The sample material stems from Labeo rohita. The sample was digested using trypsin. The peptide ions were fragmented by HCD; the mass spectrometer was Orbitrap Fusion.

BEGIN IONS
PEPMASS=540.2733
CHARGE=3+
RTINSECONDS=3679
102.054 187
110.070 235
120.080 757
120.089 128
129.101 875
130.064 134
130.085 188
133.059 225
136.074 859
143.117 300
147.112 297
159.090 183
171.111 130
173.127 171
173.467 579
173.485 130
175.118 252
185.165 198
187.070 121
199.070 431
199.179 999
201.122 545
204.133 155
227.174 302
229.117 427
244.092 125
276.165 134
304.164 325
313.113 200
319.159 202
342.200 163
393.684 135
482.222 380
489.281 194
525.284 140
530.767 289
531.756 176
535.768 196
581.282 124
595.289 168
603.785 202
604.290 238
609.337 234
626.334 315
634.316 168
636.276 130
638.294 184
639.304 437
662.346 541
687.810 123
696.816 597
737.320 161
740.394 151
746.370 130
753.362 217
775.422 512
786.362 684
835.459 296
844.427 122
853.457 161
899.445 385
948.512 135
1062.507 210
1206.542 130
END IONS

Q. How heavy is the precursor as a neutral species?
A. M = (m/z − 1.00728) × 3 = 1617.798 Da.

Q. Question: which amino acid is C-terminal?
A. The residue is arginine (R).

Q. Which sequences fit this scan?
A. LLDAGSYIC(+57.02)HSLNR, 99%

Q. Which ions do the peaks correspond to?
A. y1 (175.118); y5 (626.334); y6 (786.362); y6(2+) (393.684); y7 (899.445); y8 (1062.507); y8(2+) (531.756); y10(2+) (603.785); y11(2+) (639.304); y12(2+) (696.816); y13(2+) (753.362); b2 (227.174); b3 (342.200); y12-H2O(2+) (687.810); a2 (199.179); internal DAG (244.092); imm(H) (110.070); imm(Y) (136.074); y10(2+) iso1 (604.290)

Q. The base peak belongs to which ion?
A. m/z 199.179 is assigned as a2, that is, the first 2 residues (LL), charge 1+, minus CO.